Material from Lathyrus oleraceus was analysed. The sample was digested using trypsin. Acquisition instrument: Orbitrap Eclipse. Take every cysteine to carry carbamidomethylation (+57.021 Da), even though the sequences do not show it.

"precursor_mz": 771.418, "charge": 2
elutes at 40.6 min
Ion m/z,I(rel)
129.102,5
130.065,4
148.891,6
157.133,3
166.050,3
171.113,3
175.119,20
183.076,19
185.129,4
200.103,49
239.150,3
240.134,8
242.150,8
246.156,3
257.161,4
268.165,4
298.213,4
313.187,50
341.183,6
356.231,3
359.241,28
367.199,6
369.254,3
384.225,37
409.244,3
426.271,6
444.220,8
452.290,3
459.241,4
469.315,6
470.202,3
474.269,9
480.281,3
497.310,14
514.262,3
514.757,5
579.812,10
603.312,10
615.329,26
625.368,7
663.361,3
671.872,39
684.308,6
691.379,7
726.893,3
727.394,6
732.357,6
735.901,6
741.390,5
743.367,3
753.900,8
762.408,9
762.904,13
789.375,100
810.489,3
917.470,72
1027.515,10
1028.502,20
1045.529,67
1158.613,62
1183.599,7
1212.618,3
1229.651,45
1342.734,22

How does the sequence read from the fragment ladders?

Given a precursor m/z of 771.418 and a charge of 2+, the neutral mass equals 1540.821 Da.

y ions, from the C-terminus, starting at water plus a proton (19.018):
y1 175.119: +156.101 = R
y2 246.156: +71.037 = A
y3 359.241: +113.085 = L/I
y4 474.269: +115.028 = D
y5 603.312: +129.043 = E
y6 732.357: +129.045 = E
y7 789.375: +57.018 = G
y8 917.470: +128.095 = K
y9 1045.529: +128.059 = Q
y10 1158.613: +113.084 = L/I
y11 1229.651: +71.038 = A
y12 1342.734: +113.083 = L/I
The last y ion falls 199.09 short of MH+, which corresponds to a mass that would fit A + Q

Reading from the N-terminal end, the b series starts at a proton (1.007):
b2 200.103: +199.096 = a mass that would fit A + Q
b3 313.187: +113.084 = L/I
b4 384.225: +71.038 = A
b5 497.310: +113.085 = L/I
b6 625.368: +128.058 = Q
b8 810.489: +185.121 = a mass that would fit G + K
b 1183.599: +373.110 = a gap, not read here
Subtract the last b ion from the whole peptide (MH+, less water): 340.22 = a gap, not read here

That gives <gap 199.096>LALQKGEEDLAR; these steps do not settle the rest. L stands for leucine or isoleucine, which have the same mass.

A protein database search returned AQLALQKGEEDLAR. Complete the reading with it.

199.096 = AQ (calculated 199.096)
Its calculated mass is 1540.821 Da, and the precursor gives 1540.821.

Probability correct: 0.99
Annotation: 175.119 (y1); 246.156 (y2); 359.241 (y3); 474.269 (y4); 603.312 (y5); 732.357 (y6); 789.375 (y7); 917.470 (y8); 459.241 (y8 2+); 1045.529 (y9); 1158.613 (y10); 579.812 (y10 2+); 1229.651 (y11); 615.329 (y11 2+); 1342.734 (y12); 671.872 (y12 2+); 735.901 (y13 2+); 200.103 (b2); 313.187 (b3); 384.225 (b4); 497.310 (b5); 625.368 (b6); 810.489 (b8); 1183.599 (b11); 1027.515 (y9-H2O); 1028.502 (y9-NH3); 514.262 (y9-H2O 2+); 514.757 (y9-NH3 2+); 1212.618 (y11-NH3); 663.361 (y12-NH3 2+); 726.893 (y13-H2O 2+); 727.394 (y13-NH3 2+); 183.076 (b2-NH3); 367.199 (b4-NH3); 480.281 (b5-NH3); 356.231 (a4); 469.315 (a5); 762.408 (prec-H2O 2+); 762.904 (prec-NH3 2+); 157.133 (internal-LA-CO); 185.129 (internal-LA); 242.150 (internal-QL); 257.161 (internal-QK); 298.213 (internal-LAL); 426.271 (internal-QLAL)